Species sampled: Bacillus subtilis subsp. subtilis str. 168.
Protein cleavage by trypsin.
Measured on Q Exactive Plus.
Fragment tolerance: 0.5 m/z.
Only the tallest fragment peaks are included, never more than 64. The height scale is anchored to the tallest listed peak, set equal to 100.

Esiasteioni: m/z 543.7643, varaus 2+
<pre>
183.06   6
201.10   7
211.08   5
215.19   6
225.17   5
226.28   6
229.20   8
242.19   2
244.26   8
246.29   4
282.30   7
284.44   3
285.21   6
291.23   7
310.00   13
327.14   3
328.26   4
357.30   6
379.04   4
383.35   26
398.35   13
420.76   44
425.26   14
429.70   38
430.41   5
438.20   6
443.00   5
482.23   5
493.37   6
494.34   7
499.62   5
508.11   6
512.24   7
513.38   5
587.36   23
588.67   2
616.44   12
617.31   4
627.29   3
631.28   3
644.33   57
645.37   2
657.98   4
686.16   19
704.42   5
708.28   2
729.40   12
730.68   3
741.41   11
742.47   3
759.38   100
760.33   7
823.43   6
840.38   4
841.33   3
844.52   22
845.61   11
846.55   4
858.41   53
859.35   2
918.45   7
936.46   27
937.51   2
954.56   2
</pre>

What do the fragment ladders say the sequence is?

Neutral mass 1085.514 Da (precursor m/z 543.7643, 2+).

y series, C-terminal residue first, counted from water plus a proton (19.018):
y2 246.29: +227.27 = a gap (could be A + R, or K/Q + V, or L/I + N, in either order)
y3 383.35: +137.06 = H
y5 587.36: +204.01 = a gap (could be F + G, or G + M(+15.99), in either order)
y6 644.33: +56.97 = G
y7 759.38: +115.05 = D
y8 858.41: +99.03 = V
Beyond the last y ion, up to the whole peptide (MH+): 228.11 = a gap (could be D + L/I, or E + V, or M + P, or N + N, in either order)

In the b series, reading runs from the N-terminus and begins at a proton (1.007):
b? 328.26: +327.25 = an unassigned stretch
b? 704.42: +376.16 = an unassigned stretch
b? 954.56: +250.14 = a gap (could be H + L/I, or S + Y, in either order)
(MH+ - H2O) less the final b ion: 113.95 = N

Across the two ladders, b 954.56 to the complement of y 246.29: 113.32 = L/I

That gives [gap 228.11]VDG[gap 204.01]HLN; these steps do not settle the rest. Any L could be I.

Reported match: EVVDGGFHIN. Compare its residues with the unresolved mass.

EV accounts for the 228.11 gap (calc. 228.111).
GF accounts for the 204.01 gap (calc. 204.090).
Peptide mass: 1085.514 Da (calculated).

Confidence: 0.99
Fragment assignments: a2 at 201.10; b2-18 at 211.08; y2 at 246.29; b3 at 328.26; y3 at 383.35; y8-18^2 at 420.76; b4-18 at 425.26; y8^2 at 429.70; b5-18 at 482.23; y5 at 587.36; y6-17 at 627.29; y6 at 644.33; y6 13C at 645.37; b7 at 704.42; y7-18 at 741.41; y7-18 13C at 742.47; y7 at 759.38; y7 13C at 760.33; b8-18 at 823.43; y8-18 at 840.38; y8 at 858.41; y8 13C at 859.35; b9-18 at 936.46; b9-18 13C at 937.51; b9 at 954.56